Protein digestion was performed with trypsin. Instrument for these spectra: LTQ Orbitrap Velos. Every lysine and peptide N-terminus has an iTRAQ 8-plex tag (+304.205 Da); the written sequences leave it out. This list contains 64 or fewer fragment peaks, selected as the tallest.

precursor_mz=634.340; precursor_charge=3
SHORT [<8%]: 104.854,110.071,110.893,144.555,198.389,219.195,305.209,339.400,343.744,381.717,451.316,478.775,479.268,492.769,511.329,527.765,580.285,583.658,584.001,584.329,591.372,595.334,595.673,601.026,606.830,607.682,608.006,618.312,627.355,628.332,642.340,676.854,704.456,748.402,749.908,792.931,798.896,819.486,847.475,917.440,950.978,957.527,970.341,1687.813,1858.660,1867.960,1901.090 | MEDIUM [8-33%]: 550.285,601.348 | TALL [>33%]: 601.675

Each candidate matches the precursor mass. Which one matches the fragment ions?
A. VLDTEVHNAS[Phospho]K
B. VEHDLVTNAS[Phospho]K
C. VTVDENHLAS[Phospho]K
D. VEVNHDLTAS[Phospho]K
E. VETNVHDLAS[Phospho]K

Result: E, VETNVHDLAS[Phospho]K. Matching b and y ions: 4 for A, 4 for B, 5 for C, 4 for D and 9 for E.

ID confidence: 99%
Identified fragments: 110.071 (H immonium) | 305.209 (tag ion) | 451.316 (y1) | 478.775 (y6-H3PO4 2+) | 492.769 (b6 2+) | 527.765 (y6 2+) | 550.285 (b7 2+) | 591.372 (y3-H3PO4) | 601.675 (prec-H3PO4 3+) | 606.830 (b8 2+) | 618.312 (y2) | 628.332 (prec-H2O 3+) | 642.340 (b9 2+) | 676.854 (b10-H3PO4 2+) | 704.456 (y4-H3PO4) | 748.402 (b4) | 819.486 (y5-H3PO4) | 847.475 (b5) | 917.440 (y5)